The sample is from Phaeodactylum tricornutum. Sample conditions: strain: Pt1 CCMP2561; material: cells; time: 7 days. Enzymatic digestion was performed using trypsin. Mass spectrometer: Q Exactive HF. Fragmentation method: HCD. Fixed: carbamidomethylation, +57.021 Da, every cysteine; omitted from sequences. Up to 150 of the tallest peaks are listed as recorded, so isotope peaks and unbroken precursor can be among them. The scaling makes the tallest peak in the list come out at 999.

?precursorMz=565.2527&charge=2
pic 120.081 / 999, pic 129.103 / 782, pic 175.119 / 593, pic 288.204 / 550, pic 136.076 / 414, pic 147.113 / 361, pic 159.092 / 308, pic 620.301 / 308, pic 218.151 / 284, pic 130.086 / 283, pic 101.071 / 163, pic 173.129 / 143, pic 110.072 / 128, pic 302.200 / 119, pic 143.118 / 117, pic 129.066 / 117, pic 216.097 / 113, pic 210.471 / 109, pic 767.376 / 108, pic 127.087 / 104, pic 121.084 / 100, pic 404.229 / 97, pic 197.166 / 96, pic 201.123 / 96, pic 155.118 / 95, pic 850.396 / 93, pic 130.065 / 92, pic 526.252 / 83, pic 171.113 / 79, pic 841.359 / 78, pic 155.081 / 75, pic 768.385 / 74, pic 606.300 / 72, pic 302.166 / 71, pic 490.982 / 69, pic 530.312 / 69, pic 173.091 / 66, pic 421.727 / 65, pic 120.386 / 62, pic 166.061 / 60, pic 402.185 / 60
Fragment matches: 147.113 y1 +K | 218.151 y2 +A | 404.229 y3 +W | 620.301 y5 +SE | 767.376 y6 +F | 216.097 b2 +TN | 129.103 y1-H2O | 130.086 y1-NH3 | 201.123 y2-NH3 | 120.081 imm F | 159.092 imm W | 121.084 imm F 13C | 768.385 y6 13C
Peptide call: TNM(+15.99)FSEWAK, very strong, 99%
Mods: oxidation on M3 | Calculated mass: 1128.4910 Da | Share of listed intensity explained: 50% | Protein match: Probable enoyl-CoA hydratase, mitochondrial (PHATRDRAFT_55192, B7GE26) | Residues: 93-101 | Protein's organism: Phaeodactylum tricornutum | Neutral mass: 1128.491 Da